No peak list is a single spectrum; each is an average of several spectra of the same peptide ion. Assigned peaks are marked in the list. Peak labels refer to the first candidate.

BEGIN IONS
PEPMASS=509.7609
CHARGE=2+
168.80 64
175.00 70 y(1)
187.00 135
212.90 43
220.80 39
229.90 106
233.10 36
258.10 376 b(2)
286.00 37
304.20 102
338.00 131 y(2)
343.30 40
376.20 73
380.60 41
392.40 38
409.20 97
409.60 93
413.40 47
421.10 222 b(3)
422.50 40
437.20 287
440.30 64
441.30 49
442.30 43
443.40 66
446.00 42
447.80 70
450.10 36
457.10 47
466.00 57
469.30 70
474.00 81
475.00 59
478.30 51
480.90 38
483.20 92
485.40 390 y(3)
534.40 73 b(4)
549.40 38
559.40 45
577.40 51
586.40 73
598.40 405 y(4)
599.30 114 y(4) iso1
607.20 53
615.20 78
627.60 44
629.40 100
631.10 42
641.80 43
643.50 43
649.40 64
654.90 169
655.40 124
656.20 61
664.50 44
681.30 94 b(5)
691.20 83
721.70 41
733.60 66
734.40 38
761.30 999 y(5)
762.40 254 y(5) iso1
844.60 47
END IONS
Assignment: AWYLFYR
Confidence: confident
Molecular formula: C53H67N11O10
Intensity explained: 47%
Backbone bonds with an ion: 5 of 6
Organism: Schizosaccharomyces pombe
Order taken from the database: A1-W2

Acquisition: Sample source (organism): Schizosaccharomyces pombe. The data were collected using CID fragmentation. Low-resolution MS/MS; allow 0.5 m/z on fragment masses.